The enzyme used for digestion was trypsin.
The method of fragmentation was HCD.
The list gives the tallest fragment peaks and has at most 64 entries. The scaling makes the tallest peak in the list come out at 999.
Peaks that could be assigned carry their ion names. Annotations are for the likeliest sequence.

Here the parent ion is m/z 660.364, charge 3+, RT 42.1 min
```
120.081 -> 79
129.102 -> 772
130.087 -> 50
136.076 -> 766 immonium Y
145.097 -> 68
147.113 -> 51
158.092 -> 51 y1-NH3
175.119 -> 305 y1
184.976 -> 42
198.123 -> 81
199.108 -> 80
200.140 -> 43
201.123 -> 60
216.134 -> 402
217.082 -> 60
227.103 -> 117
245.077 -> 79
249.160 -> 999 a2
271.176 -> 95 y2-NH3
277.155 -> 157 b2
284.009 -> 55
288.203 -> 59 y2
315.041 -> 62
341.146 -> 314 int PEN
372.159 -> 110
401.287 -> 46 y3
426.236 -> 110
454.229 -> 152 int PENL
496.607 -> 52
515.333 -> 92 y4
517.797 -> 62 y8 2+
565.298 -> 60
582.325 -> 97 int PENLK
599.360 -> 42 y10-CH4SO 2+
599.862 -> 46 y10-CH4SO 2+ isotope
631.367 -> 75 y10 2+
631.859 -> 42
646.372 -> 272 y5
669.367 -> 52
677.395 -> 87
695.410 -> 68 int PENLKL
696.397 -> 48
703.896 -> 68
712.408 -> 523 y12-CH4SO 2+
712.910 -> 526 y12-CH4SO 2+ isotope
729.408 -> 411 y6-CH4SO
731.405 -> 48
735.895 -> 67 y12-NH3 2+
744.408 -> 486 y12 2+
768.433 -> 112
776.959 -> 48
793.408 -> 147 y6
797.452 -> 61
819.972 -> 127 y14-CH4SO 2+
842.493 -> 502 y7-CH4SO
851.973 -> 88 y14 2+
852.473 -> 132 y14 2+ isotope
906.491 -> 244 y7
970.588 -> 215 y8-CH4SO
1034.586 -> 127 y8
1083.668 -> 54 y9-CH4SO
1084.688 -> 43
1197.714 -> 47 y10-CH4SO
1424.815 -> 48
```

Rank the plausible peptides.
#1 YISKPENLKLM[Oxidation]MNLLR (prob. 98%)

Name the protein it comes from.
Calcium-binding protein 39-like (CAB39L, Q9H9S4), residues 248 to 263; number of other genes with the same peptide: 1.

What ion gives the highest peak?
That peak, m/z 249.160, is a2: the first 2 residues (YI), charge 1+, minus CO.

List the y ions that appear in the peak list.
y1, y2, y3, y4, y5, y6, y7, y8, y10, y12 and y14.

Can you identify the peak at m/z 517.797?
It is y8 2+ at m/z 517.797: the last 8 residues (KLMMNLLR), charge 2+.